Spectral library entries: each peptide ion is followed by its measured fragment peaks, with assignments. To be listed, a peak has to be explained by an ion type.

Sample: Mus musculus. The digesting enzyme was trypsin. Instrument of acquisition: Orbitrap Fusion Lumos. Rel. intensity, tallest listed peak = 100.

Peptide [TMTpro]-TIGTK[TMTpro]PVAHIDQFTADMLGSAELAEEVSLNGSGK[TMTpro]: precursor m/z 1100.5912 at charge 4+
2417.309:23 b17-H2O
2286.267:36 b16-H2O
2118.218:23 b14
2100.208:75 b14-H2O
2017.171:64 b13
1870.104:43 b12
1742.044:83 b11
1627.018:33 b10
1599.021:9 a10
1513.934:100 b9
1485.939:19 a9
1446.775:8 b22 2+
1376.875:61 b8
1305.838:33 b7
1109.716:56 b5
1002.548:7 b23 3+
949.523:12 y7-NH3
749.412:10 y5-NH3
677.415:7 b4
652.395:56 y4
595.373:33 y3
548.372:9 a3
519.346:8 b2
508.341:40 y2
451.320:31 y1
406.262:15 b1
330.129:8 int AEE
314.171:10 int AEL
305.214:18 tag ion
288.119:10 int TAD
110.071:11 imm. H
Est. probability: 99%

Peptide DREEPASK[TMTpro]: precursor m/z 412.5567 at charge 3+
698.310:6 b6
670.315:16 a6
627.272:3 b5
609.388:4 y3
591.378:5 y3-H2O
538.351:34 y2
530.220:100 b4
520.341:2 y2-H2O
513.193:3 b4-NH3
512.210:4 b4-H2O
502.225:47 a4
451.320:38 y1
415.193:7 int REE
401.178:18 b3
384.151:4 b3-NH3
383.167:3 b3-H2O
373.183:10 a3
305.214:15 tag ion
286.150:2 int RE
272.135:11 b2
255.109:13 b2-NH3
227.102:2 int EP
169.097:2 int PA
141.102:4 int PA-CO
112.087:2 imm. R-NH3
Est. probability: 99%

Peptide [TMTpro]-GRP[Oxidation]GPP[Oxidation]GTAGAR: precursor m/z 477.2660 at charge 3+
1429.783:84 precursor
1184.634:27 b10
1156.639:6 a10
1068.553:3 y11
1056.576:8 b8
1051.527:11 y11-NH3
1038.559:4 b8-H2O
912.452:100 y10
895.427:5 y10-NH3
894.442:4 y10-H2O
799.405:19 y9
742.384:40 y8
725.357:6 y8-NH3
671.379:30 b4-NH3
645.331:64 y7
628.338:4 b11 2+
532.284:11 y6
519.786:4 b8-H2O 2+
501.310:20 b2-NH3
475.262:3 y5
374.215:5 y4
362.236:3 b1
357.188:3 y4-NH3
307.683:7 b3-NH3 2+
303.174:5 y3
286.151:7 y3-NH3
259.672:5 b2 2+
229.129:5 y2-NH3
175.119:35 y1
158.092:14 y1-NH3
112.087:6 imm. R-NH3
Est. probability: 90%

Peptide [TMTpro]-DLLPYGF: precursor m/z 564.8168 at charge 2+
743.461:3 b4
646.409:100 b3
618.414:20 a3
533.325:85 b2
505.330:12 a2
483.224:7 y4
420.241:58 b1
386.171:6 y3
318.145:12 int PYG
305.214:23 tag ion
261.123:15 int PY
233.128:43 int PY-CO
223.108:15 y2
221.092:5 int YG
166.086:20 y1
136.076:11 imm. Y
120.081:45 imm. F
Est. probability: 98%

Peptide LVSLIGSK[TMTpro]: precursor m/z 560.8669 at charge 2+
908.572:8 y6
821.541:3 y5
708.457:33 y4
595.373:100 y3
577.362:6 y3-H2O
538.352:21 y2
451.320:71 y1
413.276:3 b4
395.265:11 b4-H2O
385.281:6 a4
314.207:9 int SLI
305.214:21 tag ion
300.192:26 b3
296.196:3 int SLI-H2O
282.181:45 b3-H2O
227.175:3 int LI
213.159:28 b2
201.123:15 int SL
199.180:4 int LI-CO
187.107:4 int VS
185.165:29 a2
173.128:13 int SL-CO
171.113:3 int IG
Est. probability: 99%